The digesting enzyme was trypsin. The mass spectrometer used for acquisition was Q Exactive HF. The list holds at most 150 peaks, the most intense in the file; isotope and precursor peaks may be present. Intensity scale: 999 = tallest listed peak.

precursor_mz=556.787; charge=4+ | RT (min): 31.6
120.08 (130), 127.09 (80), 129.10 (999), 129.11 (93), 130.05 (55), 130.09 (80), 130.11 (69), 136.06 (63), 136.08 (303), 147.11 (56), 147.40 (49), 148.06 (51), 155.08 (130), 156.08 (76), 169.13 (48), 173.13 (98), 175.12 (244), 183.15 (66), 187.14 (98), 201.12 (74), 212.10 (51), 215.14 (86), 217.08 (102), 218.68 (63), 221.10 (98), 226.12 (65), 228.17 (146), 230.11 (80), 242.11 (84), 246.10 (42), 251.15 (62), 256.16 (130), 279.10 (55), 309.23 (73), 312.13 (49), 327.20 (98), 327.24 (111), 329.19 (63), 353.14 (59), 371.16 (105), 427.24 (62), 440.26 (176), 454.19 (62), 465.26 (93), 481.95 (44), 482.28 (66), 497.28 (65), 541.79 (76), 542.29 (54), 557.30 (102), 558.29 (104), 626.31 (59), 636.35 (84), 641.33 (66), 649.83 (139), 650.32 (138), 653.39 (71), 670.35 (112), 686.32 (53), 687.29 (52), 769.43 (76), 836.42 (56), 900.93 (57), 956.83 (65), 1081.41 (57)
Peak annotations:
| m/z | ion |
|---|---|
| 175.12 | y1 +R |
| 653.39 | y6 |
| 327.20 | y6^2 |
| 427.24 | y8^2 +AE |
| 541.79 | y10^2 +TQ |
| 649.83 | y12^2 +SE |
| 900.93 | y17^2 |
| 228.17 | b2 +VK |
| 327.24 | b3 +V |
| 482.28 | y4-17 |
| 636.35 | y6-17 |
| 836.42 | y8-17 |
| 309.23 | b3-18 |
| 242.11 | int PGS |
| 371.16 | int PGSE |
| 129.11 | Imm-R |
| 542.29 | y10^2 isotope |
| 650.32 | y12^2 isotope |
Possible peptides:
1. VKVPGSETQSETQAEGPPRAR [0.90]
Chemical formula: C92H154N30O34 | Calculated mass: 2223.1244 Da | Bonds covered: 8 of 20 | Source protein: Vacuolar protein sorting-associated protein IST1 (ALT_7876, A0AAN4PPE2) | Protein positions: 363-383 | Neutral mass: 2223.119 Da | Order taken from the database: V1-K2, G5-Q9, S10-E11, T12-Q13, A14-E15, G16-A20